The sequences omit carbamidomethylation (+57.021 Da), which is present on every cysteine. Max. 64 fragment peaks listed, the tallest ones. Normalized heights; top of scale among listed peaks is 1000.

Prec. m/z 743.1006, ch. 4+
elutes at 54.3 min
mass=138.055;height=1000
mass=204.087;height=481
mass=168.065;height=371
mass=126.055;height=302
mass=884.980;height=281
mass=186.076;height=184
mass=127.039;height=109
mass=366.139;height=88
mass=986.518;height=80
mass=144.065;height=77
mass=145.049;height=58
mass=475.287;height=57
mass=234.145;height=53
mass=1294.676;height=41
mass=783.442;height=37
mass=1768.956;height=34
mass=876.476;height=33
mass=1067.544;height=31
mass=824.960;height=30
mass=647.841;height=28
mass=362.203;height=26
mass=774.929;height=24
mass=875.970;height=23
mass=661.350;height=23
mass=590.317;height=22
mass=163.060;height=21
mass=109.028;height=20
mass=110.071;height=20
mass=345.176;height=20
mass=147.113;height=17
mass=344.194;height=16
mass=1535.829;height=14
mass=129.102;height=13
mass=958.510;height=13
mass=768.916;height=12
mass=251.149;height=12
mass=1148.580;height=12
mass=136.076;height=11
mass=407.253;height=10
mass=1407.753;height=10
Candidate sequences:
1) LHRLNASIADLQSK with an N-glycan of about 1404 Da, composition not settled (90%)
Annotated peaks:
y1+	147.113
y2+	234.145
y3+	362.203
y4+	475.287
y5+	590.317
y6+	661.350
b2+	251.149
b3+	407.253
y1-H2O+	129.102
y3-H2O+	344.194
y3-NH3+	345.176
ox HexNAc fragment	138.055
ox HexNAc fragment	144.065
ox HexNAc-2H2O	168.065
ox HexNAc-H2O	186.076
ox HexNAc	204.087
ox HexHexNAc	366.139
Y0++	783.442
Y1++	884.980
Y2++	986.518
Y3++	1067.544
Y4++	1148.580
Y1+	1768.956
Imm-H	110.071

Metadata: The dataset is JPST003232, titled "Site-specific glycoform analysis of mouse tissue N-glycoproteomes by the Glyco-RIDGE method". Sampled organism(s): Mus musculus. Conditions of this sample: material: stomach. The peptides result from digestion with trypsin. Spectra from LTQ Orbitrap Velos.